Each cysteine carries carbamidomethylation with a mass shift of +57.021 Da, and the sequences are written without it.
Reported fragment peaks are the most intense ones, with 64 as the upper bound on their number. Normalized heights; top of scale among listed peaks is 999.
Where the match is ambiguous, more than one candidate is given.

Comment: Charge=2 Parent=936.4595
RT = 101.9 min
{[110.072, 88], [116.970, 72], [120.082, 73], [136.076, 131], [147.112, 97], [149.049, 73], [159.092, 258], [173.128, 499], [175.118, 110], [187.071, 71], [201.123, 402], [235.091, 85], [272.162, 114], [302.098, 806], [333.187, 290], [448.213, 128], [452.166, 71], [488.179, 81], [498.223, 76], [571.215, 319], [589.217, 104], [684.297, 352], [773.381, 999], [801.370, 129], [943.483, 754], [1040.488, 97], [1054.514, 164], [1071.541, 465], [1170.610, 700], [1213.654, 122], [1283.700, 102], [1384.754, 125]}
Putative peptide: N[Deamidated]GEWTIVQGLPIDDASR (almost certain)
Elemental formula: C81H126N22O29 | Theoretical neutral mass: 1870.9061 Da | Precursor error: -0.9 ppm | Bonds covered: 10 of 16 | Measured neutral mass: 1870.904 Da | Order taken from the database: N1-E3, G9-L10, P11-D13, A15-S16
Fragment ions: y7+ at 773.381, b3+ at 302.098, y9+ at 943.483, y11+ at 1170.610, y10+ at 1071.541, b6-H2O+ at 684.297, b5-H2O+ at 571.215, y3+ at 333.187, imm(W) at 159.092, y10-NH3+ at 1054.514, b7+ at 801.370, y4+ at 448.213, y13+ at 1384.754, y1+ at 175.118, b5+ at 589.217, y12+ at 1283.700, b4+ at 488.179, internal GE at 187.071

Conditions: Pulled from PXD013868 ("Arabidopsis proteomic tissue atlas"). Species of origin: Arabidopsis thaliana. Atlas of the proteome and phosphoproteome of 30 tissues of Arabidopsis thaliana Col-0, with protein complex profiling by size-exclusion chromatography in leaf, flower and root, and a seed protein chase experiment with cycloheximide or MG132 over 8 to 24 h. Each sample was deeply fractionated offline, so runs are fractions of samples. Sample conditions: strain: Columbia-0; genotype: wild type. Protein digestion was performed with trypsin. Setup: Q Exactive HF, HCD.